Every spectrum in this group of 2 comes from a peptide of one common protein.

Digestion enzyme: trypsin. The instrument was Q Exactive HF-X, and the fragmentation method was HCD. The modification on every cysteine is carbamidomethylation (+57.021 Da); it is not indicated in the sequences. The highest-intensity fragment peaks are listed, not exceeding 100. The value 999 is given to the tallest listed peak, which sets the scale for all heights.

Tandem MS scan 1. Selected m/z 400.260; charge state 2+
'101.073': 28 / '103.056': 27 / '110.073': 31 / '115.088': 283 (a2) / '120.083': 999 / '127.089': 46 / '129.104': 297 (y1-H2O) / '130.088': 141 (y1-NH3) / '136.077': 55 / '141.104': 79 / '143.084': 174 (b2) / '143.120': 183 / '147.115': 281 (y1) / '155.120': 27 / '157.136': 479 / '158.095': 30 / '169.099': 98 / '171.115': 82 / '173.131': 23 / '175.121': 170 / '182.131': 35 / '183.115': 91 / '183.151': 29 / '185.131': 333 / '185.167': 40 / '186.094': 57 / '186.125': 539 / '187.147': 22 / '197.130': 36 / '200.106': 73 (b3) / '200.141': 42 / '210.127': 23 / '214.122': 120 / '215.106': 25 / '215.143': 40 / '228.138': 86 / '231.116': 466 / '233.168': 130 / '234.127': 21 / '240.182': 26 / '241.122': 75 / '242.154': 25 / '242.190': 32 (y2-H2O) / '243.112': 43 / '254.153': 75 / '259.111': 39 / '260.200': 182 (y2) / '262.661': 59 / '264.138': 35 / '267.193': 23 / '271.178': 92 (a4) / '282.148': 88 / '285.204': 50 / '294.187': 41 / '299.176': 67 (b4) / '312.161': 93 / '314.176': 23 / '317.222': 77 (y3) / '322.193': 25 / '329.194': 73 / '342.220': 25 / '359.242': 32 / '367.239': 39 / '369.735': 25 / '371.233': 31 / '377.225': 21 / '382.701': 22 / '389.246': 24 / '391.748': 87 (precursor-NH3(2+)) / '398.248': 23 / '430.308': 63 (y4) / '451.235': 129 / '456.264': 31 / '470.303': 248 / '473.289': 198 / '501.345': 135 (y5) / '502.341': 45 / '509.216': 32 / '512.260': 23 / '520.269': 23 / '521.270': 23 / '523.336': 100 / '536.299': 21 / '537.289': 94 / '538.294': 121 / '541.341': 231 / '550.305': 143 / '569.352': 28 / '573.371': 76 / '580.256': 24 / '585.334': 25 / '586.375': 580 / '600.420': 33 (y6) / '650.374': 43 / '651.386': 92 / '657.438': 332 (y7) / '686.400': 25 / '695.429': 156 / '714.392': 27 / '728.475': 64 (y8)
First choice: AAGVALGLK
How sure: 99%

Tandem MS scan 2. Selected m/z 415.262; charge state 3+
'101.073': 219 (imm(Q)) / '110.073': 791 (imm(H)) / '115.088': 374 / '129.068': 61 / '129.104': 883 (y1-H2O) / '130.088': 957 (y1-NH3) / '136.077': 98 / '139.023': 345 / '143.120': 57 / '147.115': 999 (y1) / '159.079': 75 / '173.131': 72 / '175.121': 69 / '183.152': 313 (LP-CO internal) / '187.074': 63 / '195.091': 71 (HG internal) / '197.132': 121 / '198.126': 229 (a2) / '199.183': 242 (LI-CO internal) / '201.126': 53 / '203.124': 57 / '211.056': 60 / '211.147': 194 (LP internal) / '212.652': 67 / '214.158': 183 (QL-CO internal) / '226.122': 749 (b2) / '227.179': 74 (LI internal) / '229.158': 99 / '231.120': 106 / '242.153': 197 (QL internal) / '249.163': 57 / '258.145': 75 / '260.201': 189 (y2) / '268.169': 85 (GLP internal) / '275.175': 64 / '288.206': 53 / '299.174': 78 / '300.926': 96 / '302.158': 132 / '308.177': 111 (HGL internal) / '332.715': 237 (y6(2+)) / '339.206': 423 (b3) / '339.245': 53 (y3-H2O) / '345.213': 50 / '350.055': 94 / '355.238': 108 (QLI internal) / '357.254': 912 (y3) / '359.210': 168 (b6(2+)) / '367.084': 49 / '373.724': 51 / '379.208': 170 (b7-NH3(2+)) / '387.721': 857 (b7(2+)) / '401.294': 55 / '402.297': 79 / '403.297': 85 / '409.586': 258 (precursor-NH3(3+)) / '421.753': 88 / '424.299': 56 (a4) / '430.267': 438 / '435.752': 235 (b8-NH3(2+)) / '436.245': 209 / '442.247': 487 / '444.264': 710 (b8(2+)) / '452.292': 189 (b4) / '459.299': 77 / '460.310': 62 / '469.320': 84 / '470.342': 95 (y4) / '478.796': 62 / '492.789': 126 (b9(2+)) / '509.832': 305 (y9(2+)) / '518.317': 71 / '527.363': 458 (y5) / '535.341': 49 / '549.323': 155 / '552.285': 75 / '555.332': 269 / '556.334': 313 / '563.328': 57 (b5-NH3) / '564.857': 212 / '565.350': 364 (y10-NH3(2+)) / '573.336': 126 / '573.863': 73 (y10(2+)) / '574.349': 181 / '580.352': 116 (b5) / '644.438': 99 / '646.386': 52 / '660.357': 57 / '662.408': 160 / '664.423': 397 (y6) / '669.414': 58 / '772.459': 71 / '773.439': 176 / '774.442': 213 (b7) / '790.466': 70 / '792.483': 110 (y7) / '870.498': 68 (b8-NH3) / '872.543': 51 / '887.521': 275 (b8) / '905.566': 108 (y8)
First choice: PQLIQHGLPLK
How sure: 99%

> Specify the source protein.
Pyruvate dehydrogenase E1 component subunit alpha (pdhA, A0A2R8A0V9, Carnobacterium divergens).

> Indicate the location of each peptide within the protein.
PQLIQHGLPLK (108-118), AAGVALGLK (153-161).

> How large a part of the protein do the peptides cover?
Residues covered: 20; residues in the protein: 370; coverage: 5%.